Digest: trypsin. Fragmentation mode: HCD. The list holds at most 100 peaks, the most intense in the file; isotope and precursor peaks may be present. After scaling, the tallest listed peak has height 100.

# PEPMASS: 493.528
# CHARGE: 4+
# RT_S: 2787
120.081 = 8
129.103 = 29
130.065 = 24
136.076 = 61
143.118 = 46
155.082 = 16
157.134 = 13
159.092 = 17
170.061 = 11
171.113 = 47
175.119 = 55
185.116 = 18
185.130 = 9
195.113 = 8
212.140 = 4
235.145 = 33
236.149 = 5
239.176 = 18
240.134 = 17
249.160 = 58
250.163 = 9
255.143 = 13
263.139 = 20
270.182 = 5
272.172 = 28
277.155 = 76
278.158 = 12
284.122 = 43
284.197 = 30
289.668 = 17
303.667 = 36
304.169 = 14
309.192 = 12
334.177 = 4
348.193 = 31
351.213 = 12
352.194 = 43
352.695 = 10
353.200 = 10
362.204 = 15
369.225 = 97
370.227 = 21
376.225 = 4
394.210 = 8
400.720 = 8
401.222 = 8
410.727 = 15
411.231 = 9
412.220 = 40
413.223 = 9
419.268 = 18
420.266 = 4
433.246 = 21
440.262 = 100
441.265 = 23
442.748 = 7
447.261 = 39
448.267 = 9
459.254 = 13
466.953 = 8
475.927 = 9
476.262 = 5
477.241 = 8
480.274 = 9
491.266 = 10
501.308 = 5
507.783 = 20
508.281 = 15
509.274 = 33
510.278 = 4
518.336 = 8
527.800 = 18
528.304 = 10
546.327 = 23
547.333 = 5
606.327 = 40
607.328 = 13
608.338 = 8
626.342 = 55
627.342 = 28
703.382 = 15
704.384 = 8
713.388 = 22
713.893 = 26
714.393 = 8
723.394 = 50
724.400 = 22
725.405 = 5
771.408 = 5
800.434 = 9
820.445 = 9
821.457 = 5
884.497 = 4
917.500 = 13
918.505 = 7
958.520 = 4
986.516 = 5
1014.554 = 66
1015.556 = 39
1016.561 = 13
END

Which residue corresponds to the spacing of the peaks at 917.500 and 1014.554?
The spacing of 97.054 matches proline (P), whose residue mass is 97.053.

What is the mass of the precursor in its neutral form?
Using (m/z − 1.00728) × 4, the mass is 1970.083 Da.

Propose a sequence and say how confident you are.
VAIYVPGEKPPPPWAPPR
Posterior probability: 99%
Alternatives: nothing close

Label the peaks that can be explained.
136.08 is imm Y, 143.12 is a2, 155.08 is internal-PG, 157.13 is internal-AI-CO, 159.09 is imm W, 171.11 is b2, 175.12 is y1, 185.12 is y3++, 185.13 is internal-AI, 195.11 is internal-PP, 235.15 is internal-YV-CO, 236.15 is internal-YV-CO iso1, 249.16 is internal-IY-CO, 250.16 is internal-IY-CO iso1, 255.14 is y2-NH3, 263.14 is internal-YV, 272.17 is y2, 277.16 is internal-IY, 278.16 is internal-IY iso1, 284.12 is internal-PGE, 284.20 is b3, 348.19 is internal-AIY, 351.21 is y3-H2O, 362.20 is y6++, 369.23 is y3, 370.23 is y3 iso1, 376.23 is internal-IYV, 410.73 is y7++, 411.23 is y7++ iso1, 412.22 is internal-PGEK, 413.22 is internal-PGEK iso1, 419.27 is a4, 440.26 is y4, 441.27 is y4 iso1, 447.26 is b4, 448.27 is b4 iso1, 459.25 is y8++, 475.93 is y13+++, 476.26 is y13+++ iso1, 507.78 is y9++, 508.28 is y9++ iso1, 509.27 is internal-PGEKP, 510.28 is internal-PGEKP iso1, 518.34 is a5, 527.80 is b10++, 528.30 is b10++ iso1, 546.33 is b5, 547.33 is b5 iso1, 606.33 is internal-PGEKPP, 607.33 is internal-PGEKPP iso1, 626.34 is y5, 627.34 is y5 iso1, 713.39 is y13++, 713.89 is y13++ iso1, 714.39 is y13++ iso2, 723.39 is y6, 724.40 is y6 iso1, 725.41 is y6 iso2, 820.45 is y7, 917.50 is y8, 918.51 is y8 iso1, 1014.55 is y9, 1015.56 is y9 iso1, 1016.56 is y9 iso2

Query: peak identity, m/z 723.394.
The ion observed at m/z 723.394 is y6. It represents the last 6 residues (PWAPPR), charge 1+.

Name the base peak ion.
The ion observed at m/z 440.262 is y4. It represents the last 4 residues (APPR), charge 1+.